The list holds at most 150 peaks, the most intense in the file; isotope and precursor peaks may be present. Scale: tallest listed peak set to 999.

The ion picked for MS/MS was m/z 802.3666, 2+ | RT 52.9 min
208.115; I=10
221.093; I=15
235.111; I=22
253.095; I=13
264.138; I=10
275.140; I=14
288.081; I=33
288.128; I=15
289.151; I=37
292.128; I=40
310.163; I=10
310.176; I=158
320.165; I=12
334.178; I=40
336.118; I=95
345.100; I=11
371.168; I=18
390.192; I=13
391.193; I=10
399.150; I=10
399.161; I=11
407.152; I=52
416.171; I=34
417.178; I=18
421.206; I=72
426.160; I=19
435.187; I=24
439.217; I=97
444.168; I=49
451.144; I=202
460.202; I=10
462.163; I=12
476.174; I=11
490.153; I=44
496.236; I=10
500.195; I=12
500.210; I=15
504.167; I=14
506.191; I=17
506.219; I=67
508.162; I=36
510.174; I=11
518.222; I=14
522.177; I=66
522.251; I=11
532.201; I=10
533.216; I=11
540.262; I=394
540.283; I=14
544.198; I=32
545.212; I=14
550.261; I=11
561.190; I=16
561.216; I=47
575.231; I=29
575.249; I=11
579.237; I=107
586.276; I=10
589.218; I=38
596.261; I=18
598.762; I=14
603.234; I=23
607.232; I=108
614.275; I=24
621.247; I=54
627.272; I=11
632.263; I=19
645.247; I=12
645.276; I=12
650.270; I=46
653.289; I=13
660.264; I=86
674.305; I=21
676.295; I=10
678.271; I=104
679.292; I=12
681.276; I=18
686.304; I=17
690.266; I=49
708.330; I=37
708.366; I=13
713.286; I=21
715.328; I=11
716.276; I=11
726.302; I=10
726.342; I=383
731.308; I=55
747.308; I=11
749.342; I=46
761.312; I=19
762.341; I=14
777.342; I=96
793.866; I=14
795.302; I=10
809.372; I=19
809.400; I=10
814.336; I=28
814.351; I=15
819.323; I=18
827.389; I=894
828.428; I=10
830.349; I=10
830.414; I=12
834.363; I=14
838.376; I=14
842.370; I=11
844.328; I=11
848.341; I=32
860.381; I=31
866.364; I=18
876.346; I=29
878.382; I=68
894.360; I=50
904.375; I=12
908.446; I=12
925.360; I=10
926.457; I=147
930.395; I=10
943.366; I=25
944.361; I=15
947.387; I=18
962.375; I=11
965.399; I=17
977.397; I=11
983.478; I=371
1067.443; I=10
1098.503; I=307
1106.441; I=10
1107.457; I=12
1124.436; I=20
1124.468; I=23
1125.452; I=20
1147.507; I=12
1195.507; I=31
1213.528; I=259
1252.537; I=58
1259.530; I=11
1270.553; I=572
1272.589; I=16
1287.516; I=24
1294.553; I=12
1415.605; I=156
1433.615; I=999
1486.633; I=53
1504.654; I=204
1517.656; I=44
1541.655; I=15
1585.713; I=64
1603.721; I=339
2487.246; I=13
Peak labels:
ion	m/z
internal GDD	288.081
internal AYG	292.128
y2	310.176
b3	334.178
internal YGD	336.118
internal GDDG	345.100
internal WTE-H2O	399.161
internal AYGD	407.152
internal WTE	417.178
y3-H2O	421.206
y3	439.217
internal YGDD	451.144
b5	506.219
internal TWTE	518.222
y4-H2O	522.251
y4	540.262
y10-NH3++	598.762
b6-H2O	603.234
b6	621.247
y11-NH3++	627.272
a7	650.270
b7-H2O	660.264
b7	678.271
y5-H2O	708.330
y5	726.342
a8	749.342
b8	777.342
y6-H2O	809.372
y6	827.389
b9-H2O	860.381
b9	878.382
y7-H2O	908.446
y7	926.457
y8	983.478
y9	1098.503
b11-H2O	1147.507
y10-H2O	1195.507
y10	1213.528
y11-H2O	1252.537
y11	1270.553
b12	1294.553
y12-H2O	1415.605
y12	1433.615
y13-H2O	1486.633
y13	1504.654
p	1603.721
What it could be:
1) VAYGDDGVTWTEYK 99%
Formula: C73H102N16O25 | Matched intensity: 76% | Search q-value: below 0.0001 | Protein match: Lactadherin (MFGE8, Q95114) | Species: Bos taurus | Observed mass: 1602.719 Da | Order not fixed by the main ion series: Y13-K14

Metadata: Sample: Bos taurus. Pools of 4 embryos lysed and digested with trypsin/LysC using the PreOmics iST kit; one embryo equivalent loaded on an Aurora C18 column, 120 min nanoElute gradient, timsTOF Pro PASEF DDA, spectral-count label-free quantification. Sample details: material: pool of 4 embryos; time: 4-6 cell stage. Enzyme: trypsin. Analysis was carried out on timsTOF.